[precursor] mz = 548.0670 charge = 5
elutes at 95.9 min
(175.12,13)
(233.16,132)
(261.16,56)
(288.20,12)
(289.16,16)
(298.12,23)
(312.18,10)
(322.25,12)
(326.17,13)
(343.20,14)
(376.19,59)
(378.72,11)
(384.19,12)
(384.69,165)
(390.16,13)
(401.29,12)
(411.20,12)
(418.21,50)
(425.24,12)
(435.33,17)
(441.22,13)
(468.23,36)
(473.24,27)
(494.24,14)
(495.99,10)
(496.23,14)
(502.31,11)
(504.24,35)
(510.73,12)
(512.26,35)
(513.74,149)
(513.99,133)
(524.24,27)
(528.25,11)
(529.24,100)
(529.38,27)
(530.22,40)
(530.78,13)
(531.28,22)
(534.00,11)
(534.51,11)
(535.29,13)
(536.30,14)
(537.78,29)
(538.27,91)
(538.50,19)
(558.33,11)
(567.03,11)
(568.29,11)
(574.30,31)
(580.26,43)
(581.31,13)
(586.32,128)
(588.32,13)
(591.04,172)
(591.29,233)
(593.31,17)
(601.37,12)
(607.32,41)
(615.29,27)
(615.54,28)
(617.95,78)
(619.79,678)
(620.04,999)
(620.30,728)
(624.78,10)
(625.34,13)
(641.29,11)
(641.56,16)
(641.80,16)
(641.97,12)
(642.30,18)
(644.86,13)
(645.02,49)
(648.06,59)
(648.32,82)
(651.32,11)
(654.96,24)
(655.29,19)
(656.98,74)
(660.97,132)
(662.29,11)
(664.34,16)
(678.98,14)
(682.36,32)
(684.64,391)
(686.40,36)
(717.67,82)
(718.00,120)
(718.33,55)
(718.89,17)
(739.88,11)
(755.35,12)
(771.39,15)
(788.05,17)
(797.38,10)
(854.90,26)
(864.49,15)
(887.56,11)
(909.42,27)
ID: FLDPLVAELDHTHLN[Deamidated]DHPFFSDR
Estimated probability: 0.95
Also possible: none
Mods: deamidation on N15; Elemental formula: C125H178N32O38; Error: +0.2 ppm; Intensity explained: 25%; Backbone bonds with an ion: 14 of 22; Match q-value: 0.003; Stretches of unproven order: F1-L2, D10-H11, T12-H13, L14-N15, D16-H17, P18-F19, F20-D22
Fragment ions: {"y17+++": 684.64, "y6++": 384.69, "a2": 233.16, "y16+++": 660.97, "b5": 586.32, "y18+++ isotope": 718.00, "y18+++": 717.67, "y15+++": 617.95, "b17+++": 656.98, "b3": 376.19, "b2": 261.16, "y14+++": 580.26, "y4": 524.24, "b4": 473.24, "y12+++": 496.23, "y1": 175.12, "internal LDP": 326.17, "internal DPLV": 425.24, "y8++": 510.73, "y10++": 624.78}

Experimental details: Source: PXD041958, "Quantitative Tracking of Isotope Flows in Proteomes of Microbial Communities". Sample details: organism: acid mine drainage microbial community; material: biofilm; time: time point 0; setting: laboratory bioreactor, 40 °C, aerobic. Proteins were subjected to digestion with trypsin. Instrument: LTQ Orbitrap Velos, CID.